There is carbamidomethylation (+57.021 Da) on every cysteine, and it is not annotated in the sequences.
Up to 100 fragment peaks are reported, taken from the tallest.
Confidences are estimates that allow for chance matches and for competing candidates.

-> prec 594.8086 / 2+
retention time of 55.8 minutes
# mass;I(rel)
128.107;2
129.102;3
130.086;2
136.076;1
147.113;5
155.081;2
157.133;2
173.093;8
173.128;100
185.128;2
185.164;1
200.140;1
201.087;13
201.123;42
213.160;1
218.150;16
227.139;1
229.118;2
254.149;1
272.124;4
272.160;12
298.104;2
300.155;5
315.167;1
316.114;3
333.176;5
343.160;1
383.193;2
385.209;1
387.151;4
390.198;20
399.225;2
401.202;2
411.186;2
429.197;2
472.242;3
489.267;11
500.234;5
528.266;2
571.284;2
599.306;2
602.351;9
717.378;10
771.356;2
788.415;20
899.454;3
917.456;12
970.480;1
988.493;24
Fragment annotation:
y1 +K: 147.113
y2 +A: 218.150
y3 +D: 333.176
y4 +G: 390.198
y5 +V: 489.267
y6 +L: 602.351
y7 +D: 717.378
y8 +A: 788.415
y9 +E: 917.456
y10 +A: 988.493
b2 +SL: 201.123
b3 +A: 272.160
b4 +E: 401.202
b5 +A: 472.242
y1-18: 129.102
y1-17: 130.086
y2-18: 200.140
y3-18: 315.167
y9-18: 899.454
y10-18: 970.480
b3-18: 254.149
b4-18: 383.193
a2: 173.128
LA-28 internal: 157.133
AE-28 internal: 173.093
LA internal: 185.128
LV-28 internal: 185.164
AE internal: 201.087
LV internal: 213.160
DL internal: 229.118
AEA internal: 272.124
EAD-18 internal: 298.104
ADL internal: 300.155
EAD internal: 316.114
VGDA internal: 343.160
LAEA internal: 385.209
AEAD internal: 387.151
ADLV internal: 399.225
EADL internal: 429.197
ID: SLAEADLVGDAK
Assignment confidence: high
Close rivals: n/a
Modified residues: none
Calculated mass: 1187.6034 Da
From protein: Phosphoglycerate kinase (pgk2, Q1LR39)
Protein positions: 258-269
Taxon: Cupriavidus metallidurans
Order not shown by the fragments: S1-L2

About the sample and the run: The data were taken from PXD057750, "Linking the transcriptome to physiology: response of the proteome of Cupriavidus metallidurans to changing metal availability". Organism(s): Cupriavidus metallidurans CH34. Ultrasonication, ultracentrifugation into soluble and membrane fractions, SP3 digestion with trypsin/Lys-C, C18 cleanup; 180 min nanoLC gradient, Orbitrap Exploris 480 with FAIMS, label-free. Enzyme: trypsin. Tandem mass spectra were obtained on Orbitrap Exploris 480 by means of HCD fragmentation.